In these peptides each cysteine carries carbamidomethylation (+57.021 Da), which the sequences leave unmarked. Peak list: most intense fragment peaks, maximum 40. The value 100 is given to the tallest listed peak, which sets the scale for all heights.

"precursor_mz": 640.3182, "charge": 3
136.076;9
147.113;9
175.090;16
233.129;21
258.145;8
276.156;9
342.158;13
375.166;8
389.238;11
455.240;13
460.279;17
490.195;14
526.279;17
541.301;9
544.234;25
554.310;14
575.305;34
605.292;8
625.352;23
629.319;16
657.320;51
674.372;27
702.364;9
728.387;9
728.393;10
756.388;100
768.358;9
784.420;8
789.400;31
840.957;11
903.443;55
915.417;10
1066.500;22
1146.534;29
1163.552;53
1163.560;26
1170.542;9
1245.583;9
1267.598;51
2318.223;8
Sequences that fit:
* MAGFHLVPYNDVDALEK (99%)
Modified residues: none
Chemical formula: C87H131N21O26S
Monoisotopic mass: 1917.9295 Da
Precursor mass error: +1.7 ppm
Share of listed intensity explained: 66%
Bond coverage: 12 of 16
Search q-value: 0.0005
From protein: Ornithine aminotransferase (LOC113501941, A0A7E5WEH0)
Order not shown by the fragments: M1-H5
Annotation:
| m/z | ion |
|---|---|
| 136.08 | immonium Y |
| 147.11 | y1 |
| 175.09 | a2 |
| 258.15 | y2-H2O |
| 276.16 | y2 |
| 342.16 | internal-GFH |
| 375.17 | internal-PYN |
| 389.24 | y3 |
| 455.24 | internal-GFHL |
| 460.28 | y4 |
| 490.20 | internal-PYND |
| 544.23 | b5 |
| 575.31 | y5 |
| 657.32 | b6 |
| 674.37 | y6 |
| 728.39 | a7 |
| 756.39 | b7 |
| 789.40 | y7 |
| 903.44 | y8 |
| 1066.50 | y9 |
| 1146.53 | y10-NH3 |
| 1163.56 | y10 |
| 1245.58 | b11 |

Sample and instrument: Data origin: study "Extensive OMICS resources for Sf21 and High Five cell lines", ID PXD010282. The study covers Spodoptera frugiperda and Trichoplusia ni. The sample: strain: High Five; material: cells; extract: tryptic peptides, high pH reversed-phase prefractionated; method: MaxQuant Andromeda peak list, HCD FTMS. Protease: trypsin. These are deconvoluted peaks, so an ion of higher charge, the precursor included, can appear at its 1+ m/z.